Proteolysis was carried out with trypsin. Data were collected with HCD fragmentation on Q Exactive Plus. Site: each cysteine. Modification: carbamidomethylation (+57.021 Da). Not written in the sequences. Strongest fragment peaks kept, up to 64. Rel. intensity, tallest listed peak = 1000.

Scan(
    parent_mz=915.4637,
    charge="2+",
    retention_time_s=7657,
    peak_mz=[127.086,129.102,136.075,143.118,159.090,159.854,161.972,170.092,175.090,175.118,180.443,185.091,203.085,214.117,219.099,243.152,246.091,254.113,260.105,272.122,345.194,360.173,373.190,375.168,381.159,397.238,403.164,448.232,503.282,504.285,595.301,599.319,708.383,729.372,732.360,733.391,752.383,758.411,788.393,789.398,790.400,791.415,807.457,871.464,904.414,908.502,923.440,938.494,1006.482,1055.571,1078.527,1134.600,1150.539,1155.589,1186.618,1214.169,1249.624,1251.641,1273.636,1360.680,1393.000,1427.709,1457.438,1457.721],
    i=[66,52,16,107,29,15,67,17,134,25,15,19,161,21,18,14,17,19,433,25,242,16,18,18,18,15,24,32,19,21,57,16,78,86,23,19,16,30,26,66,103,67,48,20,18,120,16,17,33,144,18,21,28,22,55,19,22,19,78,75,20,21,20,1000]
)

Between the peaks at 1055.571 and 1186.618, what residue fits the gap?
That is a gap of 131.047, so it matches methionine (M) (residue mass 131.040).

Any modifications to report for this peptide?
The answer is no.

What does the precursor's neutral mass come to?
It comes to 1828.913 Da, via (m/z − 1.00728) × 2.

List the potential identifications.
AMGIPSSMFTVIFAMAR
Certainty: 0.90

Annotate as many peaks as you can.
175.090  a2
175.118  y1
185.091  int PS
203.085  b2
254.113  int PSS-18
260.105  b3
272.122  int PSS
345.194  a4
360.173  y3-17
373.190  b4
403.164  int PSSM
448.232  y4
595.301  y5
708.383  y6
729.372  y13(2+)
807.457  y7
904.414  b9-18
908.502  y8
1055.571  y9
1186.618  y10
1273.636  y11
1360.680  y12
1457.721  y13

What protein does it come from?
Citrate synthase (gltA, P0ABH7, Escherichia coli), residues 372 to 388.